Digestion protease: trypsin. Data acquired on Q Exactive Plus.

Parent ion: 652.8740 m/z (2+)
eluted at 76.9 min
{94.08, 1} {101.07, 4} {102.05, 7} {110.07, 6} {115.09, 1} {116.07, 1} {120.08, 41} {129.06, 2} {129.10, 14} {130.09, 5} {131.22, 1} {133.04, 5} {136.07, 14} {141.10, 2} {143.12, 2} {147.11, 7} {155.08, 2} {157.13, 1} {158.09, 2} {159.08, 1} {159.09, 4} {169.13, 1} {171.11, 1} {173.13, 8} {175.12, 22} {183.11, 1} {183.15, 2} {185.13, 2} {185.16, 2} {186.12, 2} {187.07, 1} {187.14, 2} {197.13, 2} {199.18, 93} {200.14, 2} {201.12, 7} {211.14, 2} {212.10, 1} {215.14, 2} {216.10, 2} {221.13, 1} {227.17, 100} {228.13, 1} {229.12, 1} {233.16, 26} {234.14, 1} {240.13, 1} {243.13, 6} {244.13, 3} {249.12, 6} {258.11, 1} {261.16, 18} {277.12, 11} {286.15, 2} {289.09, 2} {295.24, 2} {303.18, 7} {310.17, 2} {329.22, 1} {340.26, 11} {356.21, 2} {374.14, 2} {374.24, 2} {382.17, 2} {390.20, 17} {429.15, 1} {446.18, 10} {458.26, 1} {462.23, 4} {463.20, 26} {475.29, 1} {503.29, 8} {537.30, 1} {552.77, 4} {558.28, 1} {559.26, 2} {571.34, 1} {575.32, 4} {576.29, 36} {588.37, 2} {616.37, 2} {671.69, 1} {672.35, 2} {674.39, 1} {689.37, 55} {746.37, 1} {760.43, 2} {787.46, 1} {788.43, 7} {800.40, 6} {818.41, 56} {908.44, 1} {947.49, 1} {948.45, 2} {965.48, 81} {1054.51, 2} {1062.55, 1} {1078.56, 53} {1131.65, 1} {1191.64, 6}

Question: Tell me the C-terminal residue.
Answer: Arginine [R].

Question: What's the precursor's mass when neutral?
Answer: Taking the proton mass 1.00728 off the m/z and then multiplying by 2 gives 1303.733 Da.

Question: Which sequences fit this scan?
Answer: LLLFELIC[Carbamidomethyl]QR
ID confidence: 0.99
Competing matches: none close

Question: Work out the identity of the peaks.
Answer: 227.17 -> b2 | 199.18 -> a2 | 965.48 -> y7 | 818.41 -> y6 | 689.37 -> y5 | 1078.56 -> y8 | 120.08 -> F immonium | 576.29 -> y4 | 463.20 -> y3 | 233.16 -> internal LF-28 | 175.12 -> y1 | 261.16 -> internal LF | 390.20 -> internal LFE | 340.26 -> b3 | 277.12 -> internal FE | 446.18 -> y3-17 | 503.29 -> internal LLFE | 303.18 -> y2 | 102.05 -> E immonium | 800.40 -> y6-18 | 1191.64 -> y9 | 243.13 -> internal EL | 249.12 -> internal FE-28 | 133.04 -> C(cam) immonium | 101.07 -> Q immonium | 588.37 -> a5 | 289.09 -> internal C[Carbamidomethyl]Q | 286.15 -> y2-17 | 559.26 -> y4-17 | 374.24 -> internal LLF | 616.37 -> b5 | 158.09 -> y1-17 | 948.45 -> y7-17 | 215.14 -> internal EL-28 | 356.21 -> internal ELI | 558.28 -> y4-18

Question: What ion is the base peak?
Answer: m/z: 227.17 | Ion: b2 | Description: the first 2 residues (LL), charge 1+